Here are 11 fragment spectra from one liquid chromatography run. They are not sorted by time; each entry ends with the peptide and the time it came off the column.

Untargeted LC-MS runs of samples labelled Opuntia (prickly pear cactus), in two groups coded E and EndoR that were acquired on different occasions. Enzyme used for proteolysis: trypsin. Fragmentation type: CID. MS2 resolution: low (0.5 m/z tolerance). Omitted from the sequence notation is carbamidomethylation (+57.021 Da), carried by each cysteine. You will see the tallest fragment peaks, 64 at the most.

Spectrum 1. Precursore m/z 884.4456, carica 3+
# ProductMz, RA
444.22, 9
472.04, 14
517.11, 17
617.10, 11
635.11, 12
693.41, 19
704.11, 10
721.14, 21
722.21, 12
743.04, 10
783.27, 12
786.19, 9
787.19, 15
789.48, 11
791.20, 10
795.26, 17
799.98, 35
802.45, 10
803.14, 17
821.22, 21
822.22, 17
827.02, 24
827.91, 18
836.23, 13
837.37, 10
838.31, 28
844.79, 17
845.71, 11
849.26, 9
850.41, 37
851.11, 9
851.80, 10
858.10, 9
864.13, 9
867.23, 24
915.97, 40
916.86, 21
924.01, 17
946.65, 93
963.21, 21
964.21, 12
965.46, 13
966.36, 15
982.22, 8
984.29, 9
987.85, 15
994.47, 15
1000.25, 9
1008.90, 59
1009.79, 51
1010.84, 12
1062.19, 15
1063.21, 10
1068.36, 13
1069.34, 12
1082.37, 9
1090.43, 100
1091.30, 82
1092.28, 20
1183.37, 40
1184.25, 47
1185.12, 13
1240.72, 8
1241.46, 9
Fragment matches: b(4) 472.04 | y(5) 517.11 | b(5)-18 617.10 | b(5) 635.11 | y(13)(2+) or b(11)-18(2+) 693.41 | y(7) 721.14 | y(7)+i 722.21 | y(14)(2+) 743.04 | b(13)(2+) 795.26 | y(15)(2+) 799.98 | b(6)-18 803.14 | b(6) 821.22 | y(8) 849.26 | y(16)(2+) 850.41 | y(17)(2+) 915.97 | y(9) 963.21 | y(9)+i 964.21 | b(17)(2+) 994.47 | y(18)(2+) 1008.90 | y(10) 1062.19 | y(10)+i 1063.21 | y(19)(2+) 1090.43 | y(20)(2+) 1183.37
Leading candidate: TALWYWMTNVHSVVNQGFGATIR, probability 99%
Elution time: 83.3 minutes

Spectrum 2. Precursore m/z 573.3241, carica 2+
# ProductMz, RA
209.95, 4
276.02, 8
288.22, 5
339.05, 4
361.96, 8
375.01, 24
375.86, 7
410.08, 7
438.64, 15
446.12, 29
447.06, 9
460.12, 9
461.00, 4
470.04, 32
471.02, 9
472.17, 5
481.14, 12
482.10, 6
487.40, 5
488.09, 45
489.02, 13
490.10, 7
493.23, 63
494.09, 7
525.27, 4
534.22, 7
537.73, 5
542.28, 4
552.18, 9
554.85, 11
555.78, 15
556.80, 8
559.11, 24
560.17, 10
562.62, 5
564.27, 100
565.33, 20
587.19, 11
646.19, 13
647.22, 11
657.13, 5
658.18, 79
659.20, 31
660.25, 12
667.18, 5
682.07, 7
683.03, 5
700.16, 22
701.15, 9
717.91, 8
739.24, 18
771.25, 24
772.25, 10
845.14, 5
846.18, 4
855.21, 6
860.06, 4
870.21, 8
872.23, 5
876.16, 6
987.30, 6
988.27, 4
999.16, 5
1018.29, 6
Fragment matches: y(2) 276.02 | b(4) or y(3) 375.01 | y(4) 446.12 | y(4)+i 447.06 | b(5)-18 470.04 | b(5)-18+i 471.02 | b(5) 488.09 | b(5)+i 489.02 | y(5) 559.11 | y(5)+i 560.17 | parent-18(2+) 564.27 | b(6) 587.19 | y(6) 658.18 | y(6)+i 659.20 | b(7) 700.16 | b(7)+i 701.15 | b(8) or y(7) 771.25 | b(9) 870.21
Leading candidate: GTDTIVLAVEK, probability 99%
Elution time: 44.2 minutes

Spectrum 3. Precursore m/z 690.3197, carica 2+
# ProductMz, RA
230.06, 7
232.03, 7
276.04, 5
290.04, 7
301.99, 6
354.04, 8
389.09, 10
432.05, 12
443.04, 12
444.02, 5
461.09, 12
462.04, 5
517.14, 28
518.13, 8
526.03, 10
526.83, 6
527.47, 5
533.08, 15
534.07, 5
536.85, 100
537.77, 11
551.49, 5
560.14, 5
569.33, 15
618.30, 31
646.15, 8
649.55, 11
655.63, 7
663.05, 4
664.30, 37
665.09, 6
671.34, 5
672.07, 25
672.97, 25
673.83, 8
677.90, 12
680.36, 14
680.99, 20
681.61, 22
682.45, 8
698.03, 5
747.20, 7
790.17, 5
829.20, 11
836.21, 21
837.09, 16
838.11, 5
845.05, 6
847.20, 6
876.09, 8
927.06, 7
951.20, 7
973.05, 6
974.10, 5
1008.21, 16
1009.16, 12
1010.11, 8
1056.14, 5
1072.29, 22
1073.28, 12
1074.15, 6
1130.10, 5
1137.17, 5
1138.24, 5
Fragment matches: y(2) 276.04 | b(3)-18 354.04 | y(3) 389.09 | y(4)-17 443.04 | y(5) 517.14 | y(5)+i 518.13 | b(5)-18 526.03 | y(11)(2+) 569.33 | y(6)-18 646.15 | y(6) 664.30 | parent-18(2+) 680.99 | b(7)-18 698.03 | y(8) 836.21 | b(8)-18 845.05 | y(9) 951.20 | y(10) 1008.21 | y(10)+i 1009.16
Leading candidate: ELEGDGDFGALEK, probability 99%
Elution time: 45.4 minutes

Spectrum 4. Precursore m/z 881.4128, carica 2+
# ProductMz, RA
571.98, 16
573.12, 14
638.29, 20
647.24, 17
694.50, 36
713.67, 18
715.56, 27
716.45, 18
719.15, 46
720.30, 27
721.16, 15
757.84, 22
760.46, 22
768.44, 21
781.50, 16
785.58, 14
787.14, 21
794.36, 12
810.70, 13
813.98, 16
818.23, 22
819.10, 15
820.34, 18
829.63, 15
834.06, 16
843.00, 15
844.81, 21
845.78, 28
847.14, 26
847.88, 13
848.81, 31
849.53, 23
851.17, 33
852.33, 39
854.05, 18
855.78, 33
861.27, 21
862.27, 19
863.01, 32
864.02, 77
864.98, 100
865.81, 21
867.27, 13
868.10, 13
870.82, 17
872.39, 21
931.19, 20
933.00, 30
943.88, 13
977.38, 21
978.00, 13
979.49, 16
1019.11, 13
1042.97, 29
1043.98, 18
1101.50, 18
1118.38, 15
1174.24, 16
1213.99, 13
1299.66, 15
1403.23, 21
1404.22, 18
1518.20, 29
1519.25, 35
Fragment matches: y(6) 571.98 | y(7) 719.15 | y(7)+i 720.30 | y(8) 818.23 | y(16)(2+) 845.78 | parent-18(2+) 872.39 | y(9) 931.19 | y(12) 1174.24 | b(14) 1403.23 | b(14)+i 1404.22 | b(15) 1518.20
Leading candidate: AEEEEGGELVFGGVDPK, probability 99%
Elution time: 51.7 minutes

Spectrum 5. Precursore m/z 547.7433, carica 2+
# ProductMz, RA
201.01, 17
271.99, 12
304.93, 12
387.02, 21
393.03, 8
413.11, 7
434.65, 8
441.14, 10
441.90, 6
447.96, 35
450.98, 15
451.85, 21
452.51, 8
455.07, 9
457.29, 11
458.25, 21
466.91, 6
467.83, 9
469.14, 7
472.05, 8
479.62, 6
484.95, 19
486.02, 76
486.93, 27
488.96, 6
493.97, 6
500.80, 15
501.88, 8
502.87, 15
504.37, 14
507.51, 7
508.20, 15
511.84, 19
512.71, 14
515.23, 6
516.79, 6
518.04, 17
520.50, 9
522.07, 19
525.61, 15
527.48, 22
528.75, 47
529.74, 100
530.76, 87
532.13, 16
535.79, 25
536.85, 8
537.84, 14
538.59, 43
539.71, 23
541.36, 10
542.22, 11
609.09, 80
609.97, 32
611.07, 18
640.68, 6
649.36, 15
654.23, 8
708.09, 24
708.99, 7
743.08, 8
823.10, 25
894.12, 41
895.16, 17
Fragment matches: b(2) 201.01 | b(3) 271.99 | y(5)(2+) 304.93 | b(4) 387.02 | y(8)(2+) 447.96 | y(3) 450.98 | b(5) 486.02 | b(5)+i 486.93 | y(4) 522.07 | parent-18(2+) 538.59 | y(5) 609.09 | y(5)+i 609.97 | y(6) 708.09 | y(6)+i 708.99 | y(7) 823.10 | y(8) 894.12 | y(8)+i 895.16
Leading candidate: AEADVSAM[Oxidation]ER, probability 99%
Elution time: 17.8 minutes

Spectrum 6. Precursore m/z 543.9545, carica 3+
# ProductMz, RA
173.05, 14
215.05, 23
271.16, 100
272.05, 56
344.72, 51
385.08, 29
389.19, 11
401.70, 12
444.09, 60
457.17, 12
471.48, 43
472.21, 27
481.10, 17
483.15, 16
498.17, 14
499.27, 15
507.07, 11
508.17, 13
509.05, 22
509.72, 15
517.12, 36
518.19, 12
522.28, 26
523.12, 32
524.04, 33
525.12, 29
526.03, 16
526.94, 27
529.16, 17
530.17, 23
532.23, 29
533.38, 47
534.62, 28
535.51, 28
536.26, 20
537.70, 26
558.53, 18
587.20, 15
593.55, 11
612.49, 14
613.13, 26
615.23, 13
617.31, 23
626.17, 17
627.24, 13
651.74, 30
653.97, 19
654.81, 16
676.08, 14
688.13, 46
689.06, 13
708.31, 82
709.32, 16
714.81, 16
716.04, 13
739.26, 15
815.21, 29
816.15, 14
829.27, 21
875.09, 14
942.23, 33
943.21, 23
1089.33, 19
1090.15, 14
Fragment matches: b(2) 215.05 | y(5)(2+) 271.16 | y(6)(2+) 344.72 | y(4) 444.09 | b(9)(2+) 471.48 | y(9)(2+) 509.05 | y(10)(2+) 558.53 | y(11)(2+) 587.20 | b(11)(2+) 593.55 | b(6) 613.13 | y(12)(2+) 651.74 | y(6) 688.13 | y(6)+i 689.06 | y(13)(2+) 708.31 | b(8) 829.27 | b(9) 942.23 | b(9)+i 943.21 | b(10) 1089.33 | b(10)+i 1090.15
Leading candidate: DVIEGVSEIFPPTAR, probability 99%
Elution time: 70.0 minutes

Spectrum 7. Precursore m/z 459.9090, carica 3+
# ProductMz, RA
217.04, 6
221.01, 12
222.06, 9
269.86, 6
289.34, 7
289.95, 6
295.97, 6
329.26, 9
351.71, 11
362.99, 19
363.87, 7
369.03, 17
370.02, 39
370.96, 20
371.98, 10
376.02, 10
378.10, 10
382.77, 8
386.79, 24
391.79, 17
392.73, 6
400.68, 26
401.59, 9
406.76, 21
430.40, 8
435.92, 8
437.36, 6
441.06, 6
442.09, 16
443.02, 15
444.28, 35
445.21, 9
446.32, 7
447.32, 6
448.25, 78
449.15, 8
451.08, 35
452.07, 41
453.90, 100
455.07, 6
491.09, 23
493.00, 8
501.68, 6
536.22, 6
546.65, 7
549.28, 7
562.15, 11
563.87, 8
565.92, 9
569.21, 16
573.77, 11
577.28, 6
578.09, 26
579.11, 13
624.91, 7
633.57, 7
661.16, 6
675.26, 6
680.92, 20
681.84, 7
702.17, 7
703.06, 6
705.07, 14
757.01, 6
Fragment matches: y(3) 376.02 | b(7)(2+) 400.68 | y(7)(2+) 406.76 | b(8)(2+) 444.28 | parent-18(3+) 453.90 | y(4) 491.09 | b(9)-18(2+) 493.00 | y(5) 578.09 | y(5)+i 579.11
Leading candidate: QKPVISFSDSNR, probability 99%
Elution time: 30.0 minutes

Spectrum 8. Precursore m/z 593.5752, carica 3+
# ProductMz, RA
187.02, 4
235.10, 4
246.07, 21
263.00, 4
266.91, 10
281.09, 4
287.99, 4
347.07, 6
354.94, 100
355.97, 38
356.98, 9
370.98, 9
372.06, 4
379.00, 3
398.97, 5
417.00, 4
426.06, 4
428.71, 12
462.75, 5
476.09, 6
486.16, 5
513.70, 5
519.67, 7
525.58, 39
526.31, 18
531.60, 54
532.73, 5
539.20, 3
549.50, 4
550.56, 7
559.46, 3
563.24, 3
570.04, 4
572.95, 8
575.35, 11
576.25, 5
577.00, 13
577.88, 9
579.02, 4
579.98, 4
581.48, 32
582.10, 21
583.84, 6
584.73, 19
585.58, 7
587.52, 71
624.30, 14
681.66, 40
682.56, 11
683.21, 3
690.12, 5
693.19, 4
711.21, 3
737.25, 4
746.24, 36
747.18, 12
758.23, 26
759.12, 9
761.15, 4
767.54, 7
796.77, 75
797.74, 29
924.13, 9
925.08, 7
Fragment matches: b(2) 187.02 | y(2) 246.07 | b(3) 287.99 | y(8)(2+) 428.71 | y(4) 476.09 | y(9)(2+) 486.16 | y(14)(3+) or b(10)-18(2+) 531.60 | y(5) 563.24 | parent-18(3+) 587.52 | y(11)(2+) 624.30 | y(12)(2+) 681.66 | y(13)(2+) 746.24 | b(14)-18(2+) 758.23 | y(14)(2+) 796.77
Leading candidate: DATEDFEDVGHSDDAR, probability 99%
Elution time: 36.0 minutes

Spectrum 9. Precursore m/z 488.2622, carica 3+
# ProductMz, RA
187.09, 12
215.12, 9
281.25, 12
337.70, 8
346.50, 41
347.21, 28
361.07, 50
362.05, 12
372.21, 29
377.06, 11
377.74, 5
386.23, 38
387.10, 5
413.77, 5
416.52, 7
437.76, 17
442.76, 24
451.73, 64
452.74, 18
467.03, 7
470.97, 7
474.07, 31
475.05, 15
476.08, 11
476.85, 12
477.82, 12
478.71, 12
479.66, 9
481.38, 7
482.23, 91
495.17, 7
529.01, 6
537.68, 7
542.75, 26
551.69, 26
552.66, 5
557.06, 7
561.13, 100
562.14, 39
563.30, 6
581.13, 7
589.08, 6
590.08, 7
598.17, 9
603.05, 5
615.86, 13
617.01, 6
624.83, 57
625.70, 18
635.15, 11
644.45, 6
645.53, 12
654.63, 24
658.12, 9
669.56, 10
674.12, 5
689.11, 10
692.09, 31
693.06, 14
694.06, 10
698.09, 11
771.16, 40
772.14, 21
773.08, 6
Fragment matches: y(5)(2+) 346.50 | y(2) 361.07 | y(2)+i 362.05 | b(7)-18(2+) 377.06 | b(7)(2+) 386.23 | b(8)-18(2+) 442.76 | b(8)(2+) 451.73 | y(3) 474.07 | parent-18(3+) 482.23 | b(9)(2+) 495.17 | b(10)-18(2+) 542.75 | b(10)(2+) or y(9)-18(2+) 551.69 | y(4) 561.13 | y(4)+i 562.14 | y(10)(2+) 624.83 | b(6) 658.12 | y(5)-18 674.12 | y(5) 692.09 | y(5)+i 693.06 | b(7) 771.16 | b(7)+i 772.14
Leading candidate: TIKEEGLMSLWR, probability 99%
Elution time: 57.9 minutes

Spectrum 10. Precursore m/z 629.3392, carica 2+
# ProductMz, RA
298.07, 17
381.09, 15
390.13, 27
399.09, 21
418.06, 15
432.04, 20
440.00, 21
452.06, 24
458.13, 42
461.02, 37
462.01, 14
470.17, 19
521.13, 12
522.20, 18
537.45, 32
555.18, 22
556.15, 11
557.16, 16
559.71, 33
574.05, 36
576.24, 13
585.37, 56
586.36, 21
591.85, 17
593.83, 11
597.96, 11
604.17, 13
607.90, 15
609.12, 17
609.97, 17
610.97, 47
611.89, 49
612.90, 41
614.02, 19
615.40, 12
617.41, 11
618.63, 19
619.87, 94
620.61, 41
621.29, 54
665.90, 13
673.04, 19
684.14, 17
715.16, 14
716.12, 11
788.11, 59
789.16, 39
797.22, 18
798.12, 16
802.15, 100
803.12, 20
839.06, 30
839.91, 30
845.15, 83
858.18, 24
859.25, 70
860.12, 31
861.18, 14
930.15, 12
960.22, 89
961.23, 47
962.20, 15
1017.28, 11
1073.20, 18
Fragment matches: b(3) 298.07 | b(4)-18 381.09 | y(4) 390.13 | b(4) 399.09 | b(5)-18 452.06 | y(5) 461.02 | y(5)+i 462.01 | b(5) 470.17 | y(11)(2+) 537.45 | y(6)-17 or a(6) 557.16 | y(6) 574.05 | parent-18(2+) 619.87 | y(7) 673.04 | b(7) 684.14 | y(8) 788.11 | y(8)+i 789.16 | b(8) 797.22 | y(9) 859.25 | y(9)+i 860.12 | y(10) 960.22 | y(10)+i 961.23
Leading candidate: SPITADVIAGGEK, probability 99%
Elution time: 39.7 minutes

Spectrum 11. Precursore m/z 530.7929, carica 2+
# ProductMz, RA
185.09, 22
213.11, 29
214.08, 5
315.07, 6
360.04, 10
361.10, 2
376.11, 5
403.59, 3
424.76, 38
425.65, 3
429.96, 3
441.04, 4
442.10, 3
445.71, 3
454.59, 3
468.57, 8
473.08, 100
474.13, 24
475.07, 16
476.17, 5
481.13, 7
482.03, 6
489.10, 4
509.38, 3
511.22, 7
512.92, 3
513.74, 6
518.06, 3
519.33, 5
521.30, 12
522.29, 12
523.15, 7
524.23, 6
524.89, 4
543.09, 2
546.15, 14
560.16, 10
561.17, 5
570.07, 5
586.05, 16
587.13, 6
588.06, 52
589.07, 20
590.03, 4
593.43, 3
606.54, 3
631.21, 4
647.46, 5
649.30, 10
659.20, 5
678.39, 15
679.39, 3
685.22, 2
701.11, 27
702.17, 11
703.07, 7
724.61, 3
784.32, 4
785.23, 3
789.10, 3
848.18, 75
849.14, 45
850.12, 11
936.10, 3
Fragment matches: a(2) 185.09 | b(2) 213.11 | b(3) 360.04 | b(3)+i 361.10 | y(3) 376.11 | y(7)(2+) 424.76 | y(4) 473.08 | y(4)+i 474.13 | a(5) 560.16 | b(5)-18 570.07 | y(5) 586.05 | y(5)+i 587.13 | b(5) 588.06 | b(5)+i 589.07 | b(6) 685.22 | y(6) 701.11 | y(6)+i 702.17 | y(7) 848.18 | y(7)+i 849.14
Leading candidate: VLFDIPNSR, probability 99%
Elution time: 50.4 minutes